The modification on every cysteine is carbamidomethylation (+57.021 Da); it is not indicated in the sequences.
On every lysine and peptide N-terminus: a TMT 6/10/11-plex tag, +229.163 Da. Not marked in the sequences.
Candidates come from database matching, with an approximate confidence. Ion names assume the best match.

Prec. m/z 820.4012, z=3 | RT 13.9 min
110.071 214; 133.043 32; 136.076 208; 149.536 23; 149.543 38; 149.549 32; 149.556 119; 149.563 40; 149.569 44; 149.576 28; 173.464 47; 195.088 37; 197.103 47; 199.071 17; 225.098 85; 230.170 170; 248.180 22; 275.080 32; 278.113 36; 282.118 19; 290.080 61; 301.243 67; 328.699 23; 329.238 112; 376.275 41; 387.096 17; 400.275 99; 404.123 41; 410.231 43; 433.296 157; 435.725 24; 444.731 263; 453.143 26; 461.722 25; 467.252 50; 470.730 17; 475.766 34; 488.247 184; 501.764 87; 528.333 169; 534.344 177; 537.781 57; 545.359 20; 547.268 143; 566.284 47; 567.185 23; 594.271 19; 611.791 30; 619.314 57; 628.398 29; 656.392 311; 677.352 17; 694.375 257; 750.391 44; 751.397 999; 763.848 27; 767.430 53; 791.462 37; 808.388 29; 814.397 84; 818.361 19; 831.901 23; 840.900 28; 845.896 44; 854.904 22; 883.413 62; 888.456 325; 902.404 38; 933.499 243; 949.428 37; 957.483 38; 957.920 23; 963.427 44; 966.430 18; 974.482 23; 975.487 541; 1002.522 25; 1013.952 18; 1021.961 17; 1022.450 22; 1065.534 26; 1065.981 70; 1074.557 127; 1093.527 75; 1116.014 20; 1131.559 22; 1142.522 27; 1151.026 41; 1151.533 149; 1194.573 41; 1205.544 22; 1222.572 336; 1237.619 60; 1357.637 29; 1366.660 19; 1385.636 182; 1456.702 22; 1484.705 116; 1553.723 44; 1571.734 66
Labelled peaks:
- 376.275: y1 +K
- 433.296: y2 +G
- 534.344: y3 +T
- 694.375: y4 +C
- 751.397: y5 +G
- 888.456: y6 +H
- 444.731: y6 2+
- 975.487: y7 +S
- 488.247: y7 2+
- 1074.557: y8 +V
- 537.781: y8 2+
- 1237.619: y9 +Y
- 619.314: y9 2+
- 1366.660: y10 +E
- 763.848: y11 2+ +C
- 902.404: y13 2+ +YN
- 966.430: y14 2+ +Q
- 1065.981: y16 2+ +AQ
- 329.238: b1 +V
- 400.275: b2 +A
- 528.333: b3 +Q
- 656.392: b4 +Q
- 933.499: b6 +YN
- 1093.527: b7 +C
- 1222.572: b8 +E
- 1385.636: b9 +Y
- 1484.705: b10 +V
- 1571.734: b11 +S
- 854.904: b12 2+ +H
- 883.413: b13 2+ +G
- 963.427: b14 2+ +C
- 1013.952: b15 2+ +T
- 677.352: y4-NH3
- 435.725: y6-H2O 2+
- 957.483: y7-H2O
- 957.920: y14-NH3 2+
- 1205.544: b8-NH3
- 1553.723: b11-H2O
- 845.896: b12-H2O 2+
- 301.243: a1
- 628.398: a4
- 1065.534: a7
- 1194.573: a8
- 1357.637: a9
- 1456.702: a10
- 814.397: prec-H2O 3+
- 195.088: int. HG
- 197.103: int. SH-CO
- 225.098: int. SH
- 275.080: int. NC
- 278.113: int. YN
- 282.118: int. SHG
- 290.080: int. CE
- 404.123: int. NCE
- 453.143: int. CEY
- 567.185: int. YNCE
- 110.071: immonium H
- 133.043: immonium C(cam)
- 136.076: immonium Y
- 230.170: whole tag
Ranking:
1. VAQQYNCEYVSHGCTGK (prob. 0.99)
PTMs: only the fixed ones; Chemical formula: C99[13C]8H165N27[15N]2O33S2; Precursor error: +1.7 ppm; Intensity explained: 81%; Backbone bonds with an ion: 15 of 16; Protein match: Argininosuccinate synthase (CTHT_0016030, G0S254); Organism: Chaetomium thermophilum; Order not shown by the fragments: Y5-N6

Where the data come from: The sample is from Thermochaetoides thermophila. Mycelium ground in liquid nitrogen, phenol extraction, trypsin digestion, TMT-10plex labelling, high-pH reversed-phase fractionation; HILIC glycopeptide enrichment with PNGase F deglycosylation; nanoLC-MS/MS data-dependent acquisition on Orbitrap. The sample: strain: CGMCC 3.17990; material: mycelium; medium: CCM medium; time: 3 days growth; temperature: 30, 50 and 55 °C mixed in one TMT set; fraction: 15. Digestion: trypsin. Tandem mass spectra were obtained on Q Exactive Plus by means of HCD fragmentation.